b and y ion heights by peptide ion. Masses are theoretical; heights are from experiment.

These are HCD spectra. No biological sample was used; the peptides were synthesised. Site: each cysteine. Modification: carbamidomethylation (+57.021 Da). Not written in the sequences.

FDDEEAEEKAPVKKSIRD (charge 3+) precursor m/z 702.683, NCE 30
134.0448 / 4 "y1"
263.1026 / 49 "b2"
290.1459 / 1 "y2"
309.6821 / 2 "y5 2+"
373.7296 / 8 "y6 2+"
378.1296 / 50 "b3"
403.2299 / 2 "y3"
471.7902 / 24 "y8 2+"
490.2620 / 23 "y4"
507.1722 / 13 "b4"
507.3087 / 29 "y9 2+"
571.3562 / 8 "y10 2+"
618.3569 / 26 "y5"
635.8775 / 23 "y11 2+"
636.2148 / 4 "b5"
700.3988 / 32 "y12 2+"
707.2519 / 4 "b6"
735.9174 / 80 "y13 2+"
746.4519 / 19 "y6"
800.4387 / 61 "y14 2+"
845.5203 / 4 "y7"
864.9600 / 51 "y15 2+"
922.4734 / 100 "y16 2+"
942.5731 / 40 "y8"
979.9869 / 6 "y17 2+"
1013.6102 / 18 "y9"
1141.7052 / 4 "y10"
1164.4691 / 6 "b10"
1270.7478 / 2 "y11"

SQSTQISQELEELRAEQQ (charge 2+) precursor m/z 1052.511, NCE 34
147.0764 / 2 "y1"
216.0979 / 47 "b2"
275.1350 / 3 "y2"
303.1299 / 13 "b3"
404.1776 / 6 "y3"
532.2361 / 9 "b5"
631.3158 / 20 "y5"
645.3203 / 7 "b6"
744.3999 / 22 "y6"
873.4424 / 20 "y7"
989.4534 / 2 "b9"
1002.4850 / 21 "y8"
1115.5691 / 29 "y9"
1244.6117 / 25 "y10"
1372.6703 / 19 "y11"
1459.7023 / 100 "y12"
1572.7864 / 31 "y13"
1629.8079 / 3 "b14"
1700.8450 / 12 "y14"
1801.8927 / 5 "y15"
1829.8876 / 2 "b16"
1888.9247 / 7 "y16"

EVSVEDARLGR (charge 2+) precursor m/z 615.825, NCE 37
175.1190 / 44 "y1"
229.1183 / 28 "b2"
232.1404 / 8 "y2"
286.6850 / 100 "y5 2+"
316.1503 / 10 "b3"
344.1985 / 20 "y6 2+"
345.2245 / 10 "y3"
458.2540 / 10 "y8 2+"
500.2589 / 5 "b9 2+"
501.7700 / 34 "y9 2+"
551.3042 / 38 "y10 2+"
572.3627 / 15 "y5"
816.4323 / 12 "y7"
886.4265 / 4 "b8"
1056.5320 / 7 "b10"